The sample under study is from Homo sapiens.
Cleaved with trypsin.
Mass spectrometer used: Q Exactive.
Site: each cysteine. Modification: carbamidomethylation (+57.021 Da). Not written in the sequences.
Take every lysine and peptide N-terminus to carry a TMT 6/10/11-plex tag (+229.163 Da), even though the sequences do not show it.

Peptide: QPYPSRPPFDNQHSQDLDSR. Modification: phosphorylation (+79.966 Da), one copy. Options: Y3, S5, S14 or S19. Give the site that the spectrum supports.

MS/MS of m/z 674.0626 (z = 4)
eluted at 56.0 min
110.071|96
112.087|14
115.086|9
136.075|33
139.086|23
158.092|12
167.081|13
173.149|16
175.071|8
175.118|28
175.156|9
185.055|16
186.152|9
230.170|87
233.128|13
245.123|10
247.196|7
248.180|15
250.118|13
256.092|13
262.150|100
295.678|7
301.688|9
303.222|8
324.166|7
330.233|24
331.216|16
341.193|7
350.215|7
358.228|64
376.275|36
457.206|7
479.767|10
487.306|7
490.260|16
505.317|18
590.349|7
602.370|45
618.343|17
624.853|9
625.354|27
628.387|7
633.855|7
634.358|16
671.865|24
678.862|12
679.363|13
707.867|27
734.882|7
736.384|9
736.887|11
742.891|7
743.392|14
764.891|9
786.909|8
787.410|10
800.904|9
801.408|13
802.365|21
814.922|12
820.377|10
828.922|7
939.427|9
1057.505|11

With the modification at S14, the peptide reads QPYPSRPPFDNQHS[Phospho]QDLDSR. y2 at 262.150 and y4 at 490.260 will fit S14 but will not fit S19. For b6++ at 479.767, b10++ at 707.867 and b11++ at 764.891, S14 gives a match and placement on S5 gives none. Compatible with b6++ at 479.767, b3 at 618.343 and b10++ at 707.867: S14. Not compatible: Y3.

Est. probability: 0.99
Peak identities:
175.118 → y1
262.150 → y2
490.260 → y4
358.228 → b1
618.343 → b3
479.767 → b6++
707.867 → b10++
764.891 → b11++
828.922 → b12++
158.092 → y1-NH3
245.123 → y2-NH3
802.365 → y7-H3PO4
939.427 → y8-H3PO4
330.233 → a1
590.349 → a3
341.193 → int. PSR
457.206 → int. PPFD
110.071 → H immonium
112.087 → R-NH3 immonium
136.075 → Y immonium
230.170 → cleaved tag